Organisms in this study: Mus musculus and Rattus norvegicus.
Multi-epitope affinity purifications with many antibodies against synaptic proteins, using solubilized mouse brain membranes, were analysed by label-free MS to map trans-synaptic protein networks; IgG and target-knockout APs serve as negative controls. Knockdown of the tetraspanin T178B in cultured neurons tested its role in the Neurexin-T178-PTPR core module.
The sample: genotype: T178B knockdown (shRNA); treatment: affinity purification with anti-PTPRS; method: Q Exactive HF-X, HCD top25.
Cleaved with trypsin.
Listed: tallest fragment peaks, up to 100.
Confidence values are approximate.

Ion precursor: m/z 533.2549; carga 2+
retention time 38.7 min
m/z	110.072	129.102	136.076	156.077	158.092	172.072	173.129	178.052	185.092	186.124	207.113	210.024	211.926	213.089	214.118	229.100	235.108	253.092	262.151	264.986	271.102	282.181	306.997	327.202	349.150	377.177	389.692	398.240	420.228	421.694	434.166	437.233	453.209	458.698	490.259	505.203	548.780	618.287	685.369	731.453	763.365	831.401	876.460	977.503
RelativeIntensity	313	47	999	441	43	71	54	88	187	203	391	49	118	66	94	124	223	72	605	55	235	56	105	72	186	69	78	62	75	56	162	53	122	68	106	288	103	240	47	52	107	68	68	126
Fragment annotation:
- 110.072: immonium H
- 136.076: immonium Y
- 156.077: y1+
- 186.124: int. NV-CO
- 207.113: a2+
- 214.118: int. NV
- 235.108: b2+
- 253.092: y2-H2O+
- 271.102: y2+
- 327.202: int. NVI
- 349.150: b3+
- 398.240: int. ANVI
- 434.166: y3+
- 505.203: y4+
- 618.287: y5+
- 831.401: y7+
Rank 1: YANVIAYDH
Confidence: high, 99%
Modifications: none
Chemical formula: C49H68N12O15
Calculated mass: 1064.4927 Da
Mass error: +2.4 ppm
Explained intensity: 59%
Bonds covered: 7 of 8
Neutral mass: 1064.495 Da
Peptide ends: one end was not made by the enzyme
Residues whose order the peaks leave open: Y1-A2